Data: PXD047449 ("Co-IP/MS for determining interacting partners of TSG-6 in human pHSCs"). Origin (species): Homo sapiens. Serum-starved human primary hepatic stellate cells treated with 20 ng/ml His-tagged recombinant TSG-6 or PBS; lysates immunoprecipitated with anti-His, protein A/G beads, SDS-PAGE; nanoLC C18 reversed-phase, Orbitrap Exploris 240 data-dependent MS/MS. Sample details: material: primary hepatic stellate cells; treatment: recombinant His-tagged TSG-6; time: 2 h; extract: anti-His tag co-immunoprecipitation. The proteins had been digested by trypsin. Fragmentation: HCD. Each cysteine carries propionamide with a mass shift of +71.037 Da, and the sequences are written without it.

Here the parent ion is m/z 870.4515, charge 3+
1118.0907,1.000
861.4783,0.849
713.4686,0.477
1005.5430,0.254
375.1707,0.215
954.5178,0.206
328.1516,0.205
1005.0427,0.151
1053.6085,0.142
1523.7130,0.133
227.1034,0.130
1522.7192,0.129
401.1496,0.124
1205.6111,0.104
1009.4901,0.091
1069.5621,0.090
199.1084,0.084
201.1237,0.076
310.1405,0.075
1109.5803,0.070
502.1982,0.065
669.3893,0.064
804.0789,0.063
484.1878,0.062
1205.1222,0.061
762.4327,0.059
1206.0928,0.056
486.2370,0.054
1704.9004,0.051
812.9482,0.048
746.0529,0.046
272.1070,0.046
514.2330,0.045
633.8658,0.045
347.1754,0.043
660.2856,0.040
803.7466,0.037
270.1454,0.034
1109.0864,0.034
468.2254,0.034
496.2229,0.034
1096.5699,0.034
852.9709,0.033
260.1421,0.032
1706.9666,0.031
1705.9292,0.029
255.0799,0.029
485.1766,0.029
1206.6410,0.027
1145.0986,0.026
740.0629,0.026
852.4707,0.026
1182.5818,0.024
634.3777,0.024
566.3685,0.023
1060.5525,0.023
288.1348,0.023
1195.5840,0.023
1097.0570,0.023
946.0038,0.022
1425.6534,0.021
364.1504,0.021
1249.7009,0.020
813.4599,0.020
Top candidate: SLCPETWPTWAGRPQDGVAVLVR [99%]
Calculated monoisotopic mass: 2608.3220 Da; Cleavages seen: 12 of 22; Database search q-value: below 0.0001; Precursor neutral mass: 2608.333 Da; Residues whose order the peaks leave open: S1-L2, G12-R13, P14-D16, G17-R23
Labelled peaks:
199.1084,int(PT)
201.1237,b2
227.1034,int(PE)
260.1421,int(TW-CO)
272.1070,int(CP)
288.1348,int(TW)
310.1405,int(PET-H2O)
328.1516,int(PET)
347.1754,a3
375.1707,b3
401.1496,int(CPE)
486.2370,int(TWPT)
502.1982,int(CPET)
514.2330,int(LCPE)
633.8658,y12^2
669.3893,y13^2
713.4686,y7
762.4327,y14^2
803.7466,y21^3
804.0789,y21^3 13C
812.9482,y15^2
852.4707,y16-H2O^2
852.9709,y16-NH3^2
861.4783,y16^2
946.0038,y17-NH3^2
954.5178,y17^2
1005.0427,y18^2
1005.5430,y18^2 13C
1053.6085,y10
1060.5525,y19-H2O^2
1069.5621,y19^2
1109.0864,y20-H2O^2
1109.5803,y20-NH3^2
1118.0907,y20^2
1205.1222,y21^2
1249.7009,y12-NH3